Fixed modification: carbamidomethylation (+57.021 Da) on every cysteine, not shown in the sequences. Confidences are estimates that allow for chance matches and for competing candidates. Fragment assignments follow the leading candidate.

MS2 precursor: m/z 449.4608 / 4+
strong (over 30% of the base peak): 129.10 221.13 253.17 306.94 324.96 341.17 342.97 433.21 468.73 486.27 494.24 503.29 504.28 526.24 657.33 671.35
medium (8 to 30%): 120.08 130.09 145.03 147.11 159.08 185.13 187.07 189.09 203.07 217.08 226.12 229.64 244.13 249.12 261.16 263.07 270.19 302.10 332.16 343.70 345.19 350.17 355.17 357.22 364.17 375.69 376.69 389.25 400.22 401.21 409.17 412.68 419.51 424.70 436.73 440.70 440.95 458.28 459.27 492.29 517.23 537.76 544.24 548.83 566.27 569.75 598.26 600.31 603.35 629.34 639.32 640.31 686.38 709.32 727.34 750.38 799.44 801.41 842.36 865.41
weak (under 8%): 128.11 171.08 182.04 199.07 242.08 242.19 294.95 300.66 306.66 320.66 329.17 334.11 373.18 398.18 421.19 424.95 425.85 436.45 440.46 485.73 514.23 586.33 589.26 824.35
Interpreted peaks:
- y9²⁺, 526.24
- b4, 486.27
- y1-H2O, 129.10
- y8²⁺, 468.73
- b2-NH3, 253.17
- y4, 504.28
- y7²⁺, 433.21
- b6, 657.33
- y9-CH4SO²⁺, 494.24
- y3, 389.25
- y5, 603.35
- y2, 261.16
- b5, 600.31
- b2, 270.19
- y6²⁺, 375.69
- y8-CH4SO²⁺, 436.73
- y10²⁺, 569.75
- y11²⁺, 598.26
- internal DAD, 302.10
- y1, 147.11
- y7-CH4SO²⁺, 401.21
- y7-CH4SO, 801.41
- b7-NH3²⁺, 364.17
- y7, 865.41
- y6-CH4SO²⁺, 343.70
- y9-H2O²⁺, 517.23
- y2-NH3, 244.13
- b7-NH3, 727.34
- y6, 750.38
- y1-NH3, 130.09
- y10-CH4SO²⁺, 537.76
- b3, 357.22
- y6-CH4SO, 686.38
- y11-CH4SO²⁺, 566.27
- b6-H2O, 639.32
- b8-NH3, 842.36
- a6, 629.34
- b5²⁺, 300.66
- b6²⁺, 329.17
- b6-NH3²⁺, 320.66
- internal RSE, 373.18
- internal ADM(ox), 334.11
- y11-H2O²⁺, 589.26
- b8-H2O²⁺, 421.19
- b10-H2O²⁺, 514.23
Putative peptide: LRSENGSDADM(ox)VDKNK 0.99
Mods: oxidation on M11; Molecular formula: C70H119N23O30S; Theoretical neutral mass: 1793.8214 Da; Mass error: -4.1 ppm; Bonds covered: 14 of 15; Taxon: Homo sapiens

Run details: The sample material stems from Homo sapiens. Cleaved with trypsin. For these spectra the fragmentation method was HCD.